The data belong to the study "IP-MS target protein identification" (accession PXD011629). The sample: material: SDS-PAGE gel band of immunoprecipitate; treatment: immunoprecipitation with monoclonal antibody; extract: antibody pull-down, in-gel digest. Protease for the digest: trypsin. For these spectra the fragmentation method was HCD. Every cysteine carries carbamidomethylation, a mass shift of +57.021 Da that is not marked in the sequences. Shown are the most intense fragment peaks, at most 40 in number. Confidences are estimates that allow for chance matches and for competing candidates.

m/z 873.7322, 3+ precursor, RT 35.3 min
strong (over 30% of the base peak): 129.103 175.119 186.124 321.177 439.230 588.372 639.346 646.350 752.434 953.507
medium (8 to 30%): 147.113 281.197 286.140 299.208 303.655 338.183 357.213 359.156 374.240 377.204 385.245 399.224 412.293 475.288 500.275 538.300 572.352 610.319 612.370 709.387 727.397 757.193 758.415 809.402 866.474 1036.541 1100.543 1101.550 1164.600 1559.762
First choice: GKLIEAEDNM(+15.99)NCQM(+15.99)SNITVTYR, 98%
Elemental formula: C106H175N31O40S3
Calculated monoisotopic mass: 2618.1775 Da
Error: -1.0 ppm
Matched intensity: 50%
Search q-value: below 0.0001
Explained peaks:
y1: 175.119
b2: 186.124
b3-H2O: 281.197
b3: 299.208
y2: 338.183
b4: 412.293
y3: 439.230
y4: 538.300
b6: 612.370
y5: 639.346
y6: 752.434
y7: 866.474
y8: 953.507
y9-CH4SO: 1036.541
y9: 1100.543
y10-CH4SO: 1164.600